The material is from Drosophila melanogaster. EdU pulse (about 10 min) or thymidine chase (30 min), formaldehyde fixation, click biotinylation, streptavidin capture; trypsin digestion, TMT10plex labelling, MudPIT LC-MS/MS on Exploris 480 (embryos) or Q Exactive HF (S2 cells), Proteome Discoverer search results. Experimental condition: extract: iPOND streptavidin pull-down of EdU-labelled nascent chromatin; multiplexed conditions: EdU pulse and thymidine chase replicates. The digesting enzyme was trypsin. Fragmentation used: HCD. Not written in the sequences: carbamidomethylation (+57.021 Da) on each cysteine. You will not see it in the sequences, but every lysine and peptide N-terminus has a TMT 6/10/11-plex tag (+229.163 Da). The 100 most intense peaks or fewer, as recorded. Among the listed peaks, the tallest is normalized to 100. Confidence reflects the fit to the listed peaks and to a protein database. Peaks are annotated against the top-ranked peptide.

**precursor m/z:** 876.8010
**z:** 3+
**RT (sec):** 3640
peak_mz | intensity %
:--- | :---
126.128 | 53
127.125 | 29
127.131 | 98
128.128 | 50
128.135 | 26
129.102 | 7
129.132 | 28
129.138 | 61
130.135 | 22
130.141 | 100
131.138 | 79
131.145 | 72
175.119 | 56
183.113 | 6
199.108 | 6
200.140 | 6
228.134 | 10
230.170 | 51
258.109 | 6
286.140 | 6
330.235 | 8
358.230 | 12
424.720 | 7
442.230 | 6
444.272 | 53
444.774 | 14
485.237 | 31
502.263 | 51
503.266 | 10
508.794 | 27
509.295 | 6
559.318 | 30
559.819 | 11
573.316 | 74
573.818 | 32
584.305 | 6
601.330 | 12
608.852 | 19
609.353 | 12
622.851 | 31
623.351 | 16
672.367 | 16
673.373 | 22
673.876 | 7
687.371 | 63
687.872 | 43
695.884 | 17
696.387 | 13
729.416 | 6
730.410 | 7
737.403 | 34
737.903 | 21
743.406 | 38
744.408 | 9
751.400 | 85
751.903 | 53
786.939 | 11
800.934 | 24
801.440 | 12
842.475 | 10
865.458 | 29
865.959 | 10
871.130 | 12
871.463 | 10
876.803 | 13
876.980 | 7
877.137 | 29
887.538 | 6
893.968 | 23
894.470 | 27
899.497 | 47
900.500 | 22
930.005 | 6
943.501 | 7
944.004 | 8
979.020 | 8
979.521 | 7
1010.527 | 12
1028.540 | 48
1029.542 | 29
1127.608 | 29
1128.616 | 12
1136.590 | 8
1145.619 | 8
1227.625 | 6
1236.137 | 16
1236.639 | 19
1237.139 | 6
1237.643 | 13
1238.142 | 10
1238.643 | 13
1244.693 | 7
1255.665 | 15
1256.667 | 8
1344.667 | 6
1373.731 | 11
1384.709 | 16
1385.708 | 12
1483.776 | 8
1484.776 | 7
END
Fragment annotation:
y1 175.119
y4 502.263
y5 601.330
y6 672.367
y7 743.406
y8 842.475
y9 899.497
y10 1028.540
y11 1127.608
y12 1255.665
y13 1384.709
y14 1483.776
b1 358.230
b4 887.538
b4++ 444.272
b5++ 508.794
b6 1145.619
b6++ 573.316
b7 1244.693
b7++ 622.851
b8 1373.731
b8++ 687.371
b9++ 751.400
b10++ 800.934
b11++ 865.458
b12++ 893.968
b13++ 943.501
b14++ 979.020
y4-NH3 485.237
y5-NH3 584.305
y10-H2O 1010.527
a1 330.235
precursor-NH3+++ 871.130
precursor+++ 876.803
internal PT 199.108
internal QV-CO 200.140
internal QV 228.134
internal EQ 258.109
internal VEG 286.140
tag ion 230.170
reporter ion 126.128
reporter ion 127.125
reporter ion 127.131
reporter ion 128.128
reporter ion 128.135
reporter ion 129.132
reporter ion 129.138
reporter ion 130.135
reporter ion 130.141
reporter ion 131.138
reporter ion 131.145
b4++ 13C 444.774
y4 13C 503.266
b5++ 13C 509.295
b6++ 13C 573.818
b7++ 13C 623.351
b8++ 13C 687.872
y7 13C 744.408
b9++ 13C 751.903
b10++ 13C 801.440
b11++ 13C 865.959
precursor-NH3+++ 13C 871.463
precursor+++ 13C 877.137
b12++ 13C 894.470
y9 13C 900.500
b13++ 13C 944.004
b14++ 13C 979.521
y10 13C 1029.542
y11 13C 1128.616
y12 13C 1256.667
y13 13C 1385.708
y14 13C 1484.776
Suggested sequence: QGKDEEVEQVEGVAAVPTER
Posterior probability: 0.99
Mass error: +0.1 ppm
Bonds covered: 15 of 19
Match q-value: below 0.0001
Protein match: Leucine-rich PPR motif-containing protein, mitochondrial (bsf, Q9VJ86)
Taxon: Drosophila melanogaster
Observed mass: 2627.381 Da